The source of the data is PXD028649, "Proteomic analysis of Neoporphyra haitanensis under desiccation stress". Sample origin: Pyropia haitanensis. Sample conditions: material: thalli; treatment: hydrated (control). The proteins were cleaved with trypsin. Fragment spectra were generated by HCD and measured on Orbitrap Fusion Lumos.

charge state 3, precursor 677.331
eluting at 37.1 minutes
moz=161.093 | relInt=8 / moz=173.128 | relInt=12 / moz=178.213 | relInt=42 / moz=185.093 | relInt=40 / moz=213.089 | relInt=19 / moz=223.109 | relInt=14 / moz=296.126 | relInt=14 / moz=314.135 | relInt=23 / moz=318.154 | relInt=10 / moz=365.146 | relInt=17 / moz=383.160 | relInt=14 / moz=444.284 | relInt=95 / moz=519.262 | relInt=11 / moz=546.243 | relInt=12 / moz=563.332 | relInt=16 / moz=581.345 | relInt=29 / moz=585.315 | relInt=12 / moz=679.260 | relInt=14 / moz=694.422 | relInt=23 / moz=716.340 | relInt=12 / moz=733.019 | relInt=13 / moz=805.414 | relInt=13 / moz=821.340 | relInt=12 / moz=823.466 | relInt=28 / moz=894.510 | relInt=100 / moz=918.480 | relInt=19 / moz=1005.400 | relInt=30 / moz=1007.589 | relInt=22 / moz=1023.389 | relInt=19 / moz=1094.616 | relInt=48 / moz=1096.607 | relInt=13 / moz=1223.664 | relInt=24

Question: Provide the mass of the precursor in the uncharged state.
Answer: 2028.971 Da, found by subtracting 1.00728 from the m/z and multiplying the difference by 3.

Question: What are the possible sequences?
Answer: {"DPTSYDGAESIAELHPSIK": 0.98}

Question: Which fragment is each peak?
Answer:
894.510: y8
444.284: y4
1094.616: y10
185.093: a2
581.345: y5
823.466: y7
1223.664: y11
314.135: b3
694.422: y6
1007.589: y9
213.089: b2
1023.389: b10
563.332: y5-18
383.160: b4-18
296.126: b3-18
679.260: b6